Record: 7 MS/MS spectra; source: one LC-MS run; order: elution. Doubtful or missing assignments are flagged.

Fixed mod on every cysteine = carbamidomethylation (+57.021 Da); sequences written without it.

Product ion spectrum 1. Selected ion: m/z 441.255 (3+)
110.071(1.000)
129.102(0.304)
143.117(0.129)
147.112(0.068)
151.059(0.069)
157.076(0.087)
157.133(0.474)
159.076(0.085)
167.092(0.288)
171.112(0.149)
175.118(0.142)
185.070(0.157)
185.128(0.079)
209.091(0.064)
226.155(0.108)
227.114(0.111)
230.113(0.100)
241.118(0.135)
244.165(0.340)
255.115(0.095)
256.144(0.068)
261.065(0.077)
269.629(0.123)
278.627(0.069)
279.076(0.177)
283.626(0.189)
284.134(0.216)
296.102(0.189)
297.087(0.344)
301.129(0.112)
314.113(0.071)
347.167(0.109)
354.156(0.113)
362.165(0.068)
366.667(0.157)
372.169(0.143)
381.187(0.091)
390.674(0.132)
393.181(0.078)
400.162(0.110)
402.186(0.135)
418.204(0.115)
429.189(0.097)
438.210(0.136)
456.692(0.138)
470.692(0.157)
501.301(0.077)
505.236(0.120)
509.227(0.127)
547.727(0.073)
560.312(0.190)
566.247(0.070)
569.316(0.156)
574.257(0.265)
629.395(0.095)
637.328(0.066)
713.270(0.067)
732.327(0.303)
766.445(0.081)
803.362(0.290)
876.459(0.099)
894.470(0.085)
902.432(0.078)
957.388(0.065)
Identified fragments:
H immonium 110.071
a2 157.133
y2 244.165
y1-H2O 129.102
y9-H2O^2 560.312
y9^2 569.316
y2-H2O 226.155
y5 629.395
b2 185.128
y4 501.301
y1 147.112
Peptide: ALEELHKKEPK (prob. 99%)
Modified residues: none
Monoisotopic mass: 1320.7402 Da
Backbone bonds with an ion: 5 of 10
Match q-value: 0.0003
Precursor neutral mass: 1320.743 Da

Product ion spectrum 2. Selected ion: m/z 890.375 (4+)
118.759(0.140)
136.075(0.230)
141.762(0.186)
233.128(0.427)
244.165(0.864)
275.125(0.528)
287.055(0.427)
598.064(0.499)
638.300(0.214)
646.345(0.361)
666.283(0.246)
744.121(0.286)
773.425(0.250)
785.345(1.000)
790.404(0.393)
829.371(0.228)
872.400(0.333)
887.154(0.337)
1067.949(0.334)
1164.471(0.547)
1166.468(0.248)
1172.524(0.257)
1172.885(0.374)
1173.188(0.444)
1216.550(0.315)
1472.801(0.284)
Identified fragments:
y2 244.165
b10 1164.471
b2 275.125
y19^2 1067.949
y11 1216.550
y7 773.425
Y immonium 136.075
Peptide: HHGVVTEECDPYFDNTGCSHPGCEPAYPTPK (prob. 60%)
Precursor neutral mass: 3557.471 Da

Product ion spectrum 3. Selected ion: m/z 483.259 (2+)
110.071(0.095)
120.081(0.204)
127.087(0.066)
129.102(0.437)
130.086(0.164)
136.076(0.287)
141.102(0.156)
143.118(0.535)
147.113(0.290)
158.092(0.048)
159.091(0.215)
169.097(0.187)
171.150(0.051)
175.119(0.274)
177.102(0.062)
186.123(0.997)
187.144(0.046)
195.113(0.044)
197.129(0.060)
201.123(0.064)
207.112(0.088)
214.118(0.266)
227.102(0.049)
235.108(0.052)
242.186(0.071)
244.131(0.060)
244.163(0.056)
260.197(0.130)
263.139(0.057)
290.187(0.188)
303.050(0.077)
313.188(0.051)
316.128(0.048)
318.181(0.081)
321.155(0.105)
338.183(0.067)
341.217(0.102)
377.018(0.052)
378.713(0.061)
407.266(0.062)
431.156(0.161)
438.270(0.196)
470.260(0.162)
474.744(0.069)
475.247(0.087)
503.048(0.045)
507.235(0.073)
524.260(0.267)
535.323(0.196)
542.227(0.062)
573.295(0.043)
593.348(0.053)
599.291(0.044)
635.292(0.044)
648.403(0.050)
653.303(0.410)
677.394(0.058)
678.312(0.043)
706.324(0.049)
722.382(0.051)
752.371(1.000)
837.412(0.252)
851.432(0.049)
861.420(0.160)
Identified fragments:
y1-H2O 129.102
y1 147.113
y6 837.412
W immonium 159.091
F immonium 120.081
y1-NH3 130.086
y2 260.197
y2-H2O 242.186
precursor-NH3^2 474.744
y3 407.266
b4-NH3 542.227
b2 244.131
y4 593.348
y5 722.382
b5 706.324
b2-NH3 227.102
Peptide: KDEWFLK (prob. 99%)
Modified residues: none
Monoisotopic mass: 964.5018 Da
Backbone bonds with an ion: 6 of 6
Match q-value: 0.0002
Precursor neutral mass: 964.503 Da

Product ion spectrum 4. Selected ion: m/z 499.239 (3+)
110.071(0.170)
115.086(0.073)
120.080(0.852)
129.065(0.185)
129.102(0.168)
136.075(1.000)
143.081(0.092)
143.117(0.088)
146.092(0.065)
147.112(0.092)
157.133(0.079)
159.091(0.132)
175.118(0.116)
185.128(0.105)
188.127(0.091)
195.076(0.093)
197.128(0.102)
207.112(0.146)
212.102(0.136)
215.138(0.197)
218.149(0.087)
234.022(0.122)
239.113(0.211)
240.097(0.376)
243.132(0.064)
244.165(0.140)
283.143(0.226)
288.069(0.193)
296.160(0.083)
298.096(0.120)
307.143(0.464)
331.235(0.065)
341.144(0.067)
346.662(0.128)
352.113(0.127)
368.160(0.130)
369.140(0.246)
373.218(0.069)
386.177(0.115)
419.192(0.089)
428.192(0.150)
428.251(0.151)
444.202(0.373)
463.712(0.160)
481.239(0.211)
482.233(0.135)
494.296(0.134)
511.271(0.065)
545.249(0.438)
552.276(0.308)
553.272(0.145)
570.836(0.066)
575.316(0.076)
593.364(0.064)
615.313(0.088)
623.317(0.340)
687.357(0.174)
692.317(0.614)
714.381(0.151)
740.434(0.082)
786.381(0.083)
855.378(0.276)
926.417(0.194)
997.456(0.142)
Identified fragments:
Y immonium 136.075
F immonium 120.080
y5 692.317
y2 307.143
y4 545.249
b2-NH3 240.097
y3 444.202
b6-H2O 623.317
b5-H2O 552.276
y6 855.378
b3-NH3 369.140
b4-H2O 481.239
b2-H2O 239.113
int. EL-CO 215.138
y7 926.417
H immonium 110.071
y1-H2O 129.102
y7^2 463.712
y6^2 428.192
y8 997.456
b3-H2O 368.160
y5^2 346.662
int. HC 298.096
int. LA 185.128
int. AA 143.081
y1 147.112
y6-H2O^2 419.192
b7-H2O 786.381
int. LA-CO 157.133
int. AA-CO 115.086
int. EL 243.132
Peptide: QQELAAYFTHCK (prob. 99%)
Modified residues: only the fixed ones
Monoisotopic mass: 1494.6925 Da
Backbone bonds with an ion: 8 of 11
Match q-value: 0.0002
Precursor neutral mass: 1494.695 Da

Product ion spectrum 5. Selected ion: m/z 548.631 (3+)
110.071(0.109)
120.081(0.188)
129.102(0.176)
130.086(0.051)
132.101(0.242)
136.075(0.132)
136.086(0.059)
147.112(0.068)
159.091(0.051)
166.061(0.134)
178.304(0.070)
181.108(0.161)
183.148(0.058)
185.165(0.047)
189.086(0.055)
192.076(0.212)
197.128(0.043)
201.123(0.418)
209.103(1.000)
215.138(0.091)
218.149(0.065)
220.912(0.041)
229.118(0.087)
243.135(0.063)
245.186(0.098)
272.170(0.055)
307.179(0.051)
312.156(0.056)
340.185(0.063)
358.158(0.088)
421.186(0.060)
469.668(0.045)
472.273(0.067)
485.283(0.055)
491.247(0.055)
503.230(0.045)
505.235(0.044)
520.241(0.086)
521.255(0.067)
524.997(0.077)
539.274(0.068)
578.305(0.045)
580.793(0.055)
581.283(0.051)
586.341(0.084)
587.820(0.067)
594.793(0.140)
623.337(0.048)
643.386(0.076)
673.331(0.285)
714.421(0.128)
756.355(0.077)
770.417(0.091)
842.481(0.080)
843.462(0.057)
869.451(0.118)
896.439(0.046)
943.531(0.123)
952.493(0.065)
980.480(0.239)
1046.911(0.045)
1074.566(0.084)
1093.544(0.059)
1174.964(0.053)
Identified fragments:
a2 201.123
y7 714.421
y9 943.531
b3 358.158
b2 229.118
y10 1074.566
y8 842.481
y6 643.386
y9^2 472.273
y2 272.170
Peptide: DIELVMTQAGVSKPR (prob. 99%)
Modified residues: none
Monoisotopic mass: 1642.8712 Da
Backbone bonds with an ion: 8 of 14
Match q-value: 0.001
Precursor neutral mass: 1642.871 Da

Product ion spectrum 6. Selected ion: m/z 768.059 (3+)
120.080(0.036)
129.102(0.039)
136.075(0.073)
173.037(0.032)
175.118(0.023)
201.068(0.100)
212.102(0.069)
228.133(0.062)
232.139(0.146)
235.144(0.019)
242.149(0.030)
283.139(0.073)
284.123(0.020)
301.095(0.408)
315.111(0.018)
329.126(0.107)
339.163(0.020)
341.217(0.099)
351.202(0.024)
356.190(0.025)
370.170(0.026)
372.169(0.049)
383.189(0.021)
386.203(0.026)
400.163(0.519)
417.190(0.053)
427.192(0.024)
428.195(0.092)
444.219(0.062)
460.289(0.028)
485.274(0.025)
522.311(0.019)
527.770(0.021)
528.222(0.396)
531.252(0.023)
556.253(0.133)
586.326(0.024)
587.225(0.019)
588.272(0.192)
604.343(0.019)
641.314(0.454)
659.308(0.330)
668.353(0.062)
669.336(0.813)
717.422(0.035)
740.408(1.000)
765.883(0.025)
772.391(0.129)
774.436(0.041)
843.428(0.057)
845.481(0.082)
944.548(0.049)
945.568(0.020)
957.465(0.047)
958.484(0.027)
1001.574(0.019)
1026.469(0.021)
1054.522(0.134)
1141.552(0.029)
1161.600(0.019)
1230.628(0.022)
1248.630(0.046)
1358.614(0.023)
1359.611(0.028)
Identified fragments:
y7 659.308
y6 588.272
y2 232.139
y11 1054.522
y8 772.391
int. IGAV 341.217
b9 845.481
int. PNA 283.139
y4 444.219
int. GIG 228.133
y9 843.428
b10 944.548
y10 957.465
b13 1248.630
b8 774.436
F immonium 120.080
b7 717.422
int. IGA 242.149
y12 1141.552
b4 460.289
y14+i 1359.611
int. SPNA 370.170
b16^2 765.883
b6-H2O 586.326
y4-NH3 427.192
y5 531.252
y1 175.118
y14 1358.614
b13-H2O 1230.628
y11^2 527.770
b11 1001.574
b6 604.343
b12 1161.600
Peptide: KFALSGIGAVGCSPNALAGSPDGR (prob. 99%)
Modified residues: only the fixed ones
Monoisotopic mass: 2301.1536 Da
Backbone bonds with an ion: 18 of 23
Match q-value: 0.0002
Precursor neutral mass: 2301.155 Da

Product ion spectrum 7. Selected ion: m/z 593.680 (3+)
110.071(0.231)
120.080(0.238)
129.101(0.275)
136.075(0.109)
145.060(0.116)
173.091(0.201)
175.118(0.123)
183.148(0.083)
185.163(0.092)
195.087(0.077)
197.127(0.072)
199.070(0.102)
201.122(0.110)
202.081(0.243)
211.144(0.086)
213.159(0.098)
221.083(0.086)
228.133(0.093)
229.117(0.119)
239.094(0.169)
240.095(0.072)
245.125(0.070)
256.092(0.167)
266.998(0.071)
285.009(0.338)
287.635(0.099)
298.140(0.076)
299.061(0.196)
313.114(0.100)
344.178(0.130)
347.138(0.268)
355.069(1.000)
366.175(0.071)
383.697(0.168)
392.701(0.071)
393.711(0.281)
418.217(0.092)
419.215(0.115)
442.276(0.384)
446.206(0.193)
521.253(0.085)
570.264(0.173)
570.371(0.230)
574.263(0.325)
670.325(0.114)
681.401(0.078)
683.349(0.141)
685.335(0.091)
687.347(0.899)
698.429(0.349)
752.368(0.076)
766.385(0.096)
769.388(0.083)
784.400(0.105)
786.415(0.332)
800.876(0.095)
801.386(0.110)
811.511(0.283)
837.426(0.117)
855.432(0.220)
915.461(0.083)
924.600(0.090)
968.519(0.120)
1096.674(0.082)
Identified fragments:
y4 442.276
y6 698.429
y7 811.511
F immonium 120.080
H immonium 110.071
y5 570.371
b8 855.432
b5 570.264
b7-H2O^2 383.697
b6 683.349
y1 175.118
b9 968.519
b8-H2O 837.426
b8-H2O^2 419.215
b7 784.400
b7-H2O 766.385
y8 924.600
y10 1096.674
y6-NH3 681.401
b2 195.087
b7^2 392.701
Peptide: HGEVFLTALLQKPVAR (prob. 99%)
Modified residues: none
Monoisotopic mass: 1778.0203 Da
Backbone bonds with an ion: 10 of 15
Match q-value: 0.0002
Precursor neutral mass: 1778.018 Da

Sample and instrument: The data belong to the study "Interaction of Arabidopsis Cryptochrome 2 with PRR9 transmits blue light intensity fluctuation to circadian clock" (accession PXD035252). Species sampled: Arabidopsis thaliana. The study asks how blue light intensity reaches the Arabidopsis circadian clock, showing that CRY2 binds the clock protein PRR9 and limits its phosphorylation. Immunoprecipitation-mass spectrometry of PRR9-GFP from blue-light-exposed transgenic seedlings, in biological replicates, was used to map in vivo PRR9 phosphorylation sites. The sample: genotype: PRR9:PRR9-GFP transgenic; material: seedlings; treatment: blue light 40 µmol m-2 s-1; time: 5 h blue light from ZT0 (ZT5); medium: MS medium with 3% sucrose; extract: GFP-Trap immunoprecipitation of PRR9-GFP, on-bead trypsin digest. enzyme=trypsin. MS/MS on Orbitrap Fusion Lumos, fragmentation by HCD.